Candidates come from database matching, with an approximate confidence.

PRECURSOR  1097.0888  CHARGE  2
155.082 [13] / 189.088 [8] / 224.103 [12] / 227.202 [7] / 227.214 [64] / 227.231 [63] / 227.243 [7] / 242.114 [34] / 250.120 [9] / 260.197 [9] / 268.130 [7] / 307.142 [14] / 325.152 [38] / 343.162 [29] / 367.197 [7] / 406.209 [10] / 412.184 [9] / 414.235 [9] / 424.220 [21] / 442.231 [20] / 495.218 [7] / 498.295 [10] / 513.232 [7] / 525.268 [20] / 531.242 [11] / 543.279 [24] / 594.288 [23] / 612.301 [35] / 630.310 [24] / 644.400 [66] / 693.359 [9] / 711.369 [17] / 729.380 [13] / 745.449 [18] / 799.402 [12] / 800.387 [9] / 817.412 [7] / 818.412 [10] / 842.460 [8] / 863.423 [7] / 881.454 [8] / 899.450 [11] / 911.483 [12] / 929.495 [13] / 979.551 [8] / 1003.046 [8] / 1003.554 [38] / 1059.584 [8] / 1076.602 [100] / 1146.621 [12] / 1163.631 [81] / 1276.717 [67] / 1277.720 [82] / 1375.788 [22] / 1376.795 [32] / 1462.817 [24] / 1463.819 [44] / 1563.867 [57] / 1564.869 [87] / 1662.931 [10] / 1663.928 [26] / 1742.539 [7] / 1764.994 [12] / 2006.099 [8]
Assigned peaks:
internal PG: 155.082
b2: 189.088
internal SPG-H2O: 224.103
internal SPG: 242.114
y2: 260.197
b3-H2O: 268.130
b4-H2O: 325.152
b4: 343.162
b5-H2O: 412.184
internal PGSTV: 442.231
internal PTSVI: 498.295
b6-H2O: 513.232
b6: 531.242
internal PGSTVT: 543.279
b7-H2O: 612.301
b7: 630.310
y6: 644.400
y7: 745.449
b9-H2O: 800.387
b10-H2O: 899.450
y9: 979.551
y20++: 1003.046
y10-NH3: 1059.584
y10: 1076.602
y11: 1163.631
y12: 1276.717
y12 M+1: 1277.720
y13: 1375.788
y13 M+1: 1376.795
y14: 1462.817
y15: 1563.867
y15 M+1: 1564.869
y16: 1662.931
Putative peptide: TSPGSTVTSVLSPSFTPTSVIK, near certain, 99%
Chemical formula: C97H161N23O34
Cleavages seen: 13 of 21
Protein match: Eukaryotic translation initiation factor 4E transporter isoform X1 (eif4enif1, A0AC58JRD3)
Organism: Danio rerio

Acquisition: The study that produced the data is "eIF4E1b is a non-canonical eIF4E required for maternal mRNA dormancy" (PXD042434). Organism of origin: Danio rerio. For digestion, trypsin was used. Fragmentation | HCD.